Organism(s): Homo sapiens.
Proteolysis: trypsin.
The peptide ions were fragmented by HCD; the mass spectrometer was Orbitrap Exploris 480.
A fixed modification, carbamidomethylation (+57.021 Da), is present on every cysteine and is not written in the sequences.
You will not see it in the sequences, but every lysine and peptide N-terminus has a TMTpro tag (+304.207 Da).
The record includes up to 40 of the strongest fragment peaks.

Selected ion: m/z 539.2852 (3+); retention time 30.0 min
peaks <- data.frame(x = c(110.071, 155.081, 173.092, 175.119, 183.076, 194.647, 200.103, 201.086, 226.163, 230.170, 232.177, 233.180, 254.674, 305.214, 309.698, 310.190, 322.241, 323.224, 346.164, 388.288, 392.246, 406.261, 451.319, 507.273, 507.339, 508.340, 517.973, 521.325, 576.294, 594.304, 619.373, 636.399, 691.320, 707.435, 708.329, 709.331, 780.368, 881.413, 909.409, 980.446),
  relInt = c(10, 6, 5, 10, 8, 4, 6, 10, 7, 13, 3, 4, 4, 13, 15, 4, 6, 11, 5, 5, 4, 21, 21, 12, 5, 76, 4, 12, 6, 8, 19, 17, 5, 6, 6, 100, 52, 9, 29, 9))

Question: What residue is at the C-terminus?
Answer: Lysine, written K.

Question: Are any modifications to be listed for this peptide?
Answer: No.

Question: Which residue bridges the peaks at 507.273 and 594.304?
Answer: The spacing of 87.031 matches serine (S), whose residue mass is 87.032.

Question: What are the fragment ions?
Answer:
int. AE-CO	173.092
int. AE-H2O	183.076
int. AQ	200.103
int. AE	201.086
y1++	226.163
y2++	254.674
tag ion	305.214
y3-NH3++	310.190
b1	392.246
y1	451.319
b2	507.273
y2	508.340
b3-H2O	576.294
b3	594.304
y3-NH3	619.373
y3	636.399
b4-H2O	691.320
y4	707.435
b4	709.331
b5	780.368
a6	881.413
b6	909.409
b7	980.446

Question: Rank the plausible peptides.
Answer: SDSDAEAQGK
Conf.: high